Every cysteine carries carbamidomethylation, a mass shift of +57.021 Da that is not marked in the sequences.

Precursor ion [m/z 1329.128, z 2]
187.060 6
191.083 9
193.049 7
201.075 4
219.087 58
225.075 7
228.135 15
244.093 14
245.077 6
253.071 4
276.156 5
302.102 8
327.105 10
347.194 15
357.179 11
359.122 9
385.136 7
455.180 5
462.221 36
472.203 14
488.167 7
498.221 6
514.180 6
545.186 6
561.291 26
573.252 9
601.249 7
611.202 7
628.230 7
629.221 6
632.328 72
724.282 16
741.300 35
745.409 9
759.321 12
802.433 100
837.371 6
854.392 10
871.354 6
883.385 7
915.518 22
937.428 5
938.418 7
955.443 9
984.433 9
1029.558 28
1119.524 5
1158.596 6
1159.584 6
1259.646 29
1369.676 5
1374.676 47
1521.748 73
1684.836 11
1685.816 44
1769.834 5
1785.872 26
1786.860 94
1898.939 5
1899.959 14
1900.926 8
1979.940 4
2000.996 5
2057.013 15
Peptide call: INEDEGTITYFDTENIGIAVDAEK, 0.99
Modified residues: none; Chemical formula: C115H177N27O45; Calculated mass: 2656.2392 Da; Share of listed intensity explained: 63%; Backbone bonds with an ion: 19 of 23; Species: Streptomyces rimosus; Precursor neutral mass: 2656.241 Da
Labelled peaks:
  802.433 y(8)
  1521.748 y(14)
  632.328 y(6)
  1374.676 y(13)
  462.221 y(4)
  741.300 b(7)-18
  1259.646 y(12)
  1029.558 y(10)
  561.291 y(5)
  1785.872 y(16)
  915.518 y(9)
  347.194 y(3)
  2057.013 y(19)
  228.135 b(2)
  244.093 internal NE
  472.203 b(4)
  759.321 b(7)
  357.179 b(3)
  854.392 b(8)-18
  573.252 a(5)
  359.122 internal NED
  745.409 y(7)
  955.443 b(9)-18
  302.102 internal DEG
  601.249 b(5)
  488.167 internal NEDE
  245.077 internal ED
  1158.596 y(11)
  276.156 y(2)
  1898.939 y(17)
  455.180 b(4)-17

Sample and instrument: The sample was sourced from Streptomyces rimosus subsp. rimosus. Sample conditions: material: cells. Cleavage enzyme: trypsin. Mass spectrometer used: Q Exactive HF. Multiply charged fragments may be listed at their singly charged m/z, since the data were charge-deconvoluted.